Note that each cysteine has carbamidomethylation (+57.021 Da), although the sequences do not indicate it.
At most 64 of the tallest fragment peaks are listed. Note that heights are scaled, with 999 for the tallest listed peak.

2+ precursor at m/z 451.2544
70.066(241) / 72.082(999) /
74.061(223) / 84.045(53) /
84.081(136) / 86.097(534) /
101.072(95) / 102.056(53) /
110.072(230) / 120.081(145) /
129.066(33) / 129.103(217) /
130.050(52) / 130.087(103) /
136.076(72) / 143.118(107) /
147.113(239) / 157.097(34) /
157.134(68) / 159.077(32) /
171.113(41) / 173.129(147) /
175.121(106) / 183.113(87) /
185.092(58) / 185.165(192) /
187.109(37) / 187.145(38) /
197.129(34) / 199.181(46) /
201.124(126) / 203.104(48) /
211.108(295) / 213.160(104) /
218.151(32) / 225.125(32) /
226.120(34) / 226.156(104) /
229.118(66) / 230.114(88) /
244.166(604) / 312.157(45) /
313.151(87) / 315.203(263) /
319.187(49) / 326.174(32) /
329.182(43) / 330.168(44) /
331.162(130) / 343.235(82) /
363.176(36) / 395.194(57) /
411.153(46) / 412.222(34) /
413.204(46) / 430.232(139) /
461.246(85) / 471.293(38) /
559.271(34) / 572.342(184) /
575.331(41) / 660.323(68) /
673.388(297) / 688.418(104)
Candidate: (ac)-SVTTQVPK
Confidence: 0.99
Other contenders: none
Calculated mass: 900.4916 Da | Error: +2.9 ppm | Taxon: Sordaria macrospora | Precursor neutral mass: 900.494 Da
Fragment assignments:
* 72.08 = immonium V
* 244.17 = y2
* 673.39 = y6
* 211.11 = b2-H2O
* 70.07 = immonium P
* 147.11 = y1
* 74.06 = immonium T
* 129.10 = y1-H2O
* 572.34 = y5
* 430.23 = int(VTTQ)
* 84.08 = immonium K-NH3
* 331.16 = int(TTQ)
* 201.12 = a2
* 226.16 = y2-H2O
* 130.09 = y1-NH3
* 101.07 = immonium Q
* 230.11 = int(TQ)
* 313.15 = int(TTQ-H2O)
* 343.24 = y3
* 229.12 = b2
* 185.09 = int(TT-H2O)
* 102.06 = a1
* 84.05 = immonium Q-NH3
* 130.05 = b1
* 203.10 = int(TT)
* 413.20 = b4-H2O
* 312.16 = b3-H2O
* 330.17 = b3
* 329.18 = int(TQV)
* 471.29 = y4
* 559.27 = b5
* 197.13 = int(VP)

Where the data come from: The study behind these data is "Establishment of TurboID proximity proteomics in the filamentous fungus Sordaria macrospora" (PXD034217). Taxon: Sordaria macrospora. Experimental condition: material: mycelium; medium: Sordaria Westergaard's medium with 50 nM biotin and 40 mg/L arginine; time: 4 days growth; treatment: biotin boost 10 µM, 30 min; extract: biotin affinity purification (Strep-Tactin). The sample was digested using trypsin. Measurements were performed with Q Exactive HF as the instrument. Charge deconvolution was applied to those fragments whose charge was readable.